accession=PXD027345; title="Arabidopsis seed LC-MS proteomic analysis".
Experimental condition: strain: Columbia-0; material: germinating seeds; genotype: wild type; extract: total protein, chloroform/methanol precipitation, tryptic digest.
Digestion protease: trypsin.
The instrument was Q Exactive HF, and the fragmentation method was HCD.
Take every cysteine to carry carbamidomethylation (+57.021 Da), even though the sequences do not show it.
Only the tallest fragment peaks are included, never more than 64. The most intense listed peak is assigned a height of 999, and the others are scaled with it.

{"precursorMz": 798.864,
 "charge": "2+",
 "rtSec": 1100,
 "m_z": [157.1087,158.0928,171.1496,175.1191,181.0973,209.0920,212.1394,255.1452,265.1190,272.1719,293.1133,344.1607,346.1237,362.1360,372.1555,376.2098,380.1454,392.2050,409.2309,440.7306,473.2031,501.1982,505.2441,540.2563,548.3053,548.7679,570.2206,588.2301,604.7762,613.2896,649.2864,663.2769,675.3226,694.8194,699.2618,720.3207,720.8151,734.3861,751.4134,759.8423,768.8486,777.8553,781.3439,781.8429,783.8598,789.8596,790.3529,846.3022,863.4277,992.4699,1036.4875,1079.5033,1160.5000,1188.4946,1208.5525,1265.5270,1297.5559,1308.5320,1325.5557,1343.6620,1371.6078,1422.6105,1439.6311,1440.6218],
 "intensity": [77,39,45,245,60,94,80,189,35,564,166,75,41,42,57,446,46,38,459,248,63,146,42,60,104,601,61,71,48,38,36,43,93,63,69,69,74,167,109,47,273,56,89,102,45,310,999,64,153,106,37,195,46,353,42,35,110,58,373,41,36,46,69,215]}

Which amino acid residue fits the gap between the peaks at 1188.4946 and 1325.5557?
That is a gap of 137.0611, so it matches histidine (H) (residue mass 137.0589).

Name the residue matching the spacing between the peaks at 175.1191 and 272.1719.
They sit 97.0528 apart, and that matches proline (P) (residue mass 97.0528).

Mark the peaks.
{"790.3529": "p-NH3^2", "548.7679": "y8^2", "272.1719": "y2", "409.2309": "y3", "1325.5557": "b10", "1188.4946": "b9", "789.8596": "p-H2O^2", "440.7306": "y6^2", "175.1191": "y1", "1079.5033": "y8-NH3", "255.1452": "y2-NH3", "734.3861": "y5-NH3", "293.1133": "internal-YE", "863.4277": "y6-NH3", "501.1982": "b4", "1297.5559": "a10", "751.4134": "y5", "992.4699": "y7-NH3", "548.3053": "y4-NH3", "209.0920": "b2", "157.1087": "y1-H2O", "344.1607": "a3", "588.2301": "b5", "699.2618": "b6-H2O", "694.8194": "y10^2", "473.2031": "a4", "570.2206": "b5-H2O", "181.0973": "a2", "540.2563": "y8-NH3^2", "1308.5320": "b10-NH3", "372.1555": "b3", "604.7762": "y9-NH3^2", "1422.6105": "b11", "1160.5000": "a9", "380.1454": "internal-YES", "663.2769": "b10^2", "362.1360": "internal-YES-H2O", "1208.5525": "y9-NH3", "346.1237": "internal-ESE", "158.0928": "y1-NH3", "613.2896": "y9^2", "392.2050": "y3-NH3", "1371.6078": "y10-NH3", "265.1190": "internal-YE-CO"}

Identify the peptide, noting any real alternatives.
* (pyro)-QPYESEEWRHPR	0.99

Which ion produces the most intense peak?
m/z 790.3529 corresponds to p-NH3^2, i.e. the whole peptide after loss of ammonia.

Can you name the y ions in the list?
y1, y2, y3, y5, y6, y8, y9 and y10.

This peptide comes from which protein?
12S seed storage protein CRC (CRC, Q96318), residues 317 to 328; it is shared, with other genes numbering 1.

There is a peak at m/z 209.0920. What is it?
Ion: b2. m/z: 209.0920. Corresponds to the first 2 residues (QP), charge 1+.